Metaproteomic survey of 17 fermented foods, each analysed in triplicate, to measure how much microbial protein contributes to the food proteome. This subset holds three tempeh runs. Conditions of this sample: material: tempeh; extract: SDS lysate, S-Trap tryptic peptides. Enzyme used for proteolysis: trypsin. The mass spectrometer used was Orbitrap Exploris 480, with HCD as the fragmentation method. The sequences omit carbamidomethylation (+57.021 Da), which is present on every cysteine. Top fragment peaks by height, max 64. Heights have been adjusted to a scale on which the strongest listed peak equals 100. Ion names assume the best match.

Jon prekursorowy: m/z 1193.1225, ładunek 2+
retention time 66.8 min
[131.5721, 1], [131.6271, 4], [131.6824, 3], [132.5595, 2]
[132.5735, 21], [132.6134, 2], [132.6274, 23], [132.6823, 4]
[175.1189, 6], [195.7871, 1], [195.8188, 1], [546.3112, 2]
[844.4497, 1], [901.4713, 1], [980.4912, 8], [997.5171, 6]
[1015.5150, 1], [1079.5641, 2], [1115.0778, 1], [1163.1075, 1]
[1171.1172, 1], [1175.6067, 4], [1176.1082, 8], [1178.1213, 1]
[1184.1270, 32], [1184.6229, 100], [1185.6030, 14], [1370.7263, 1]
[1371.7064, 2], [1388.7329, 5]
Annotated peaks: 175.12 (y1 +R), 546.31 (y4 +SQR), 997.52 (y8), 844.45 (y14²⁺), 901.47 (y15²⁺ +N), 1015.52 (y17²⁺ +NN), 1079.56 (y18²⁺ +K), 1388.73 (b12), 980.49 (y8-NH3), 1370.73 (b12-H2O), 1371.71 (b12-NH3), 1184.13 (precursor-H2O²⁺), 1184.62 (precursor-NH3²⁺)
Best hit: QVKNNNPFSFLVPPQESQRR, probability 0.90
Elemental formula: C105H165N33O31
Calculated monoisotopic mass: 2384.2349 Da
Share of listed intensity explained: 64%
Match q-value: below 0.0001
Neutral mass: 2384.230 Da
Order not fixed by the main ion series: Q1-V2, P7-V12, P13-E16, S17-R19